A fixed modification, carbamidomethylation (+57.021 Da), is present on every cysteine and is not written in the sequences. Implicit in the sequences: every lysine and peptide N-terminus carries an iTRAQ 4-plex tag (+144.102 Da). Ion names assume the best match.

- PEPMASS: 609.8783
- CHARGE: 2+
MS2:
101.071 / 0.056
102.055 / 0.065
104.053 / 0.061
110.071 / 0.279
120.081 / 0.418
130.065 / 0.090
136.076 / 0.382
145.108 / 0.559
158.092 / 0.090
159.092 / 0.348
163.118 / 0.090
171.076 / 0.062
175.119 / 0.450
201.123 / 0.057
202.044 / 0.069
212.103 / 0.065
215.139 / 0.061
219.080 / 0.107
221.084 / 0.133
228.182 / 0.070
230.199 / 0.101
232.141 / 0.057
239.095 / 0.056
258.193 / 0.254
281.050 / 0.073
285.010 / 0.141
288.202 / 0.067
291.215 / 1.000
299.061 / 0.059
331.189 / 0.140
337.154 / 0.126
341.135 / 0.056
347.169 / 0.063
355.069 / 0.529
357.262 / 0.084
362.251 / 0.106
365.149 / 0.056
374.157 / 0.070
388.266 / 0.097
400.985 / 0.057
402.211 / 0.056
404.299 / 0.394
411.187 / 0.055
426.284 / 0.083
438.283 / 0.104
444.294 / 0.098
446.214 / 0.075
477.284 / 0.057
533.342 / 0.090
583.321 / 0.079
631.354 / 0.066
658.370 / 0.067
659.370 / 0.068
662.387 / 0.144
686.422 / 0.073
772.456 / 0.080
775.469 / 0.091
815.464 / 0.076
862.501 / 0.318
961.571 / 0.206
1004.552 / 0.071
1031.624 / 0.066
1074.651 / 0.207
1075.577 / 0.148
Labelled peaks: 291.215: y(1), 404.299: y(2), 533.342: y(3), 662.387: y(4), 775.469: y(5), 862.501: y(6), 961.571: y(7), 258.193: b(1), 357.262: b(2), 444.294: b(3), 686.422: b(5), 815.464: b(6), 426.284: b(3)-H2O, 230.199: a(1), 102.055: immonium E, 145.108: whole tag
Sequences that fit: {"LVSLEELK": 0.99}
Modifications: only the fixed ones
Intensity explained: 38%
Bond coverage: 7 of 7
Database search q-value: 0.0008
Protein's organism: Mus musculus

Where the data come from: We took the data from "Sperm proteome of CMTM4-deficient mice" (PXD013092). Organism of origin: Mus musculus. Sample details: material: sperm; itraq mix: Cmtm4 knockout and wild type. The digest was prepared with trypsin. The data come from Q Exactive.